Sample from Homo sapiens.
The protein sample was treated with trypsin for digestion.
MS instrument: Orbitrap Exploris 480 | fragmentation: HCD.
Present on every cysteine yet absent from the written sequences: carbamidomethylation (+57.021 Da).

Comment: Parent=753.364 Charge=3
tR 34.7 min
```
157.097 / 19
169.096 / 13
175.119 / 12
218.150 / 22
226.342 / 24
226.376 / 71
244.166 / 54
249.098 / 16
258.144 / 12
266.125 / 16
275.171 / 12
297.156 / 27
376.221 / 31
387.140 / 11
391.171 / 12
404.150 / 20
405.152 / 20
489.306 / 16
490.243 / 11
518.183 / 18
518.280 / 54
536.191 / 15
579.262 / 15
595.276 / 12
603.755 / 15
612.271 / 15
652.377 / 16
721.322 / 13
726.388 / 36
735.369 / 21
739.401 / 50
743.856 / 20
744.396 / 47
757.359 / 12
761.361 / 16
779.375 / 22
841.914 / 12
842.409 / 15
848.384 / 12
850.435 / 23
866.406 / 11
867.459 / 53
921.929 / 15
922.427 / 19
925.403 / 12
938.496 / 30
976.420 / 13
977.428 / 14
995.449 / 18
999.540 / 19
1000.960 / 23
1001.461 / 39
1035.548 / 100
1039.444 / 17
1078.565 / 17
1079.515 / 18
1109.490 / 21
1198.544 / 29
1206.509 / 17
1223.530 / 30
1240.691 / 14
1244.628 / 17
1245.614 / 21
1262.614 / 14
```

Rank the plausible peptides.
SPHQESLSENNPAQSYLTQK, 0.99

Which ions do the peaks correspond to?
157.097 a2
169.096 internal PA
258.144 y2-NH3
266.125 internal HQ
275.171 y2
297.156 internal PAQ
376.221 y3
489.306 y4
518.280 y9 2+
579.262 b5
603.755 b11-NH3 2+
612.271 b11 2+
652.377 y5
739.401 y6
761.361 b7-H2O
779.375 b7
848.384 b8-H2O
850.435 y7-NH3
866.406 b8
867.459 y7
938.496 y8
977.428 b9-H2O
995.449 b9
1035.548 y9
1109.490 b10
1206.509 b11-NH3
1223.530 b11
1245.614 y11-H2O

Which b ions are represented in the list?
b5, b7, b8, b9, b10 and b11.

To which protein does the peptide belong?
Tyrosine-protein phosphatase non-receptor type 3 (PTPN3, P26045), residues 434 to 453.